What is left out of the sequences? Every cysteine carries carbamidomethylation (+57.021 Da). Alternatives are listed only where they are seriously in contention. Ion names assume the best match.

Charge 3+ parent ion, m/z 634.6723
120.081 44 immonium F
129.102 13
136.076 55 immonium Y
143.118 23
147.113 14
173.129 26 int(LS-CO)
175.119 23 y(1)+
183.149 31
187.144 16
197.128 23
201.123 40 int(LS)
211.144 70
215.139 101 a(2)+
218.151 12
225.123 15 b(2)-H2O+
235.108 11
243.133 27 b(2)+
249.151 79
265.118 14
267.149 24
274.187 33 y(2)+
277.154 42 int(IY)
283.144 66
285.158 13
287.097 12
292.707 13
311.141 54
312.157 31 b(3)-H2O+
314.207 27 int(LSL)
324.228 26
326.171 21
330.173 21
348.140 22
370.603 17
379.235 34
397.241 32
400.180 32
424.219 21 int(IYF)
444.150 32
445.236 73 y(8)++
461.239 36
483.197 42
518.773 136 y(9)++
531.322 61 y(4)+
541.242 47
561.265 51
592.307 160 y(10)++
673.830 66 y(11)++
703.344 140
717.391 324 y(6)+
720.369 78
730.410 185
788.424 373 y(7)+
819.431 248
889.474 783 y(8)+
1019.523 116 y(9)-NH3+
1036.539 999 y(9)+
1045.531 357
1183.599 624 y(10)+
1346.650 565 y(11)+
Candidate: ELSLIYFFTAGEKEVR
Probability: 99%
Chemical formula: C89H136N20O26
Theoretical neutral mass: 1900.9935 Da
Mass error: +0.8 ppm
Intensity explained: 71%
Bonds covered: 10 of 15
Precursor neutral mass: 1900.995 Da
Stretches of unproven order: E1-L2, S3-I5, G11-E12, K13-E14

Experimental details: Sampled organism(s): Polytomella sp. SAG 198.80. Sample details: strain: SAG 198.80; material: cells; medium: HBP medium with butyrate (1 gC/L); time: exponential growth phase. Digestion: trypsin. Instrument: Q Exactive HF.